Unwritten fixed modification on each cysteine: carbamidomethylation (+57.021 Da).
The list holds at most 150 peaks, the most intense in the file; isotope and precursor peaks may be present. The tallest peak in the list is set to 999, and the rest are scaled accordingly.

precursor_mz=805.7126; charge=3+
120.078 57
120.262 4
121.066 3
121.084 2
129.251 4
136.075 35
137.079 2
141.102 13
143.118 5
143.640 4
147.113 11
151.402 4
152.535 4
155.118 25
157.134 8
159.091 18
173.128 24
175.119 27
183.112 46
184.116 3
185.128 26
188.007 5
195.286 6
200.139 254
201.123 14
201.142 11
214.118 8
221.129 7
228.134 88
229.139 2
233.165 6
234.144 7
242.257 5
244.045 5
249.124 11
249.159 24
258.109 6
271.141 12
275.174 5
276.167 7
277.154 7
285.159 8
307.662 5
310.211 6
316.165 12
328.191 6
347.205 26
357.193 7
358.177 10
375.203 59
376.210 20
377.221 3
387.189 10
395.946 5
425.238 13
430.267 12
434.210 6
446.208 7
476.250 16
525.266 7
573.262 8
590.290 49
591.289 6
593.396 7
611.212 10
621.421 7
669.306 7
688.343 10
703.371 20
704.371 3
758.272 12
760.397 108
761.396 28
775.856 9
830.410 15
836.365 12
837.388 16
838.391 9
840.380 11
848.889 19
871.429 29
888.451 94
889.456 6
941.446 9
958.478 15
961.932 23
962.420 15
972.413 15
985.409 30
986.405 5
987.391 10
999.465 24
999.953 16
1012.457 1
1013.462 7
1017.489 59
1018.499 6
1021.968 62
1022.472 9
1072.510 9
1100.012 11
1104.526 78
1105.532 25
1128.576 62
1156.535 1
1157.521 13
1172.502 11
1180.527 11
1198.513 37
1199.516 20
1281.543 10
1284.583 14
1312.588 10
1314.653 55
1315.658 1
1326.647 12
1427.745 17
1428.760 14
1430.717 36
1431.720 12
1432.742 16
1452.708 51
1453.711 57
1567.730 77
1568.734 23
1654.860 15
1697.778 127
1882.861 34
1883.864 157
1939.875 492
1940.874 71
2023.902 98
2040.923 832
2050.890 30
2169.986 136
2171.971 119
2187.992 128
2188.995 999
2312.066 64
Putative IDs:
* NLFTGWEDVNLSEQGINEATR with a sodium ion in place of a proton (+21.982 Da); the site is not settled (prob. 0.90)
Protein match: 2,3-bisphosphoglycerate-dependent phosphoglycerate mutase (gpmA, P65708)
Residues: 18-38
Protein's organism: Staphylococcus aureus
Precursor neutral mass: 2414.116 Da
Peak annotations: 175.119 (y1) | 276.167 (y2) | 347.205 (y3) | 590.290 (y5) | 703.371 (y6) | 760.397 (y7) | 888.451 (y8) | 1017.489 (y9) | 1104.526 (y10) | 1430.717 (y13) | 1567.730 (y14) | 848.889 (y15²⁺) | 1882.861 (y16) | 2040.923 (y18) | 2187.992 (y19) | 228.134 (b2) | 375.203 (b3) | 476.250 (b4) | 985.409 (b8) | 1198.513 (b10) | 1939.875 (b17) | 573.262 (y5-NH3) | 871.429 (y8-NH3) | 775.856 (y14-NH3²⁺) | 840.380 (y15-NH3²⁺) | 961.932 (y17-NH3²⁺) | 2023.902 (y18-NH3) | 1012.457 (y18-NH3²⁺) | 2169.986 (y19-H2O) | 357.193 (b3-H2O) | 358.177 (b3-NH3) | 200.139 (a2) | 173.128 (int(LS-CO)) | 183.112 (int(LS-H2O)) | 201.123 (int(LS)) | 214.118 (int(VN)) | 221.129 (int(FT-CO)) | 249.124 (int(FT)) | 258.109 (int(EQ)) | 120.078 (immonium F) | 159.091 (immonium W) | 184.116 (int(LS-H2O) iso1) | 201.142 (a2 iso1) | 229.139 (b2 iso1) | 591.289 (y5 iso1) | 704.371 (y6 iso1) | 761.396 (y7 iso1) | 889.456 (y8 iso1) | 986.405 (b8 iso1) | 1018.499 (y9 iso1) | 1105.532 (y10 iso1) | 1199.516 (b10 iso1) | 1431.720 (y13 iso1) | 1568.734 (y14 iso1) | 1940.874 (b17 iso1)

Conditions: The sample originates from Staphylococcus aureus. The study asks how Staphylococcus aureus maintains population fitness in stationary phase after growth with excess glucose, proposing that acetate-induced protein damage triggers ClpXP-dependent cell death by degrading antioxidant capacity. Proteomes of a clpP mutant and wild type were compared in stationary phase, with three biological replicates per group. 100 µg protein reduced (DTT), alkylated (iodoacetamide), trypsin digested, C18 cleaned; 500 ng on 50 cm PepMap C18 nanoLC, 155 min gradient; Orbitrap Fusion Lumos DDA, HCD, MS1 120k, MS2 30k. Proteins were subjected to digestion with trypsin. MS used: Orbitrap Fusion Lumos.